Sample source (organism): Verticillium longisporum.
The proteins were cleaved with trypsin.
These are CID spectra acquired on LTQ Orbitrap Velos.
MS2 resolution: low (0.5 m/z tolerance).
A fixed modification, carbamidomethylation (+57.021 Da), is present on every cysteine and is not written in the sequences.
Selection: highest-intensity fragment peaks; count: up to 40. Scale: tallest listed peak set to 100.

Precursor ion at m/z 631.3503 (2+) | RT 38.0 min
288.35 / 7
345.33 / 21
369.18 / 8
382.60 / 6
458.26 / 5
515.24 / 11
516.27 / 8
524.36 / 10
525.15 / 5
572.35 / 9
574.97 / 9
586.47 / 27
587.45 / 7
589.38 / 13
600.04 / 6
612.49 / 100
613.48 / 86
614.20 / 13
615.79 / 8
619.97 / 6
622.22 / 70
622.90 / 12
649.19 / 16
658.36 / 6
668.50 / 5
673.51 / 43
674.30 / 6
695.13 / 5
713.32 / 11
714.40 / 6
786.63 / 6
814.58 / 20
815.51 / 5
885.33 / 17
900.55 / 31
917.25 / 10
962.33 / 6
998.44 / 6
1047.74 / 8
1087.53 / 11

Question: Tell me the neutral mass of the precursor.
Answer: The calculation (m/z − 1.00728) × 2 returns 1260.686 Da.

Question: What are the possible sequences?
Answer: ITM(+15.99)NLSAGLGIR (99%)

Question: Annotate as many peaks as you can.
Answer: 288.35 (y(2)), 345.33 (y(3)), 586.47 (y(6)), 673.51 (y(7)), 786.63 (y(8)), 900.55 (y(9)), 1047.74 (y(10)), 524.36 (y(10)^2), 574.97 (y(11)^2), 589.38 (b(5)), 1087.53 (b(11)), 458.26 (b(4)-H2O), 572.35 (b(5)-NH3), 658.36 (b(6)-H2O), 622.22 (precursor-H2O^2), 587.45 (y(6)+i)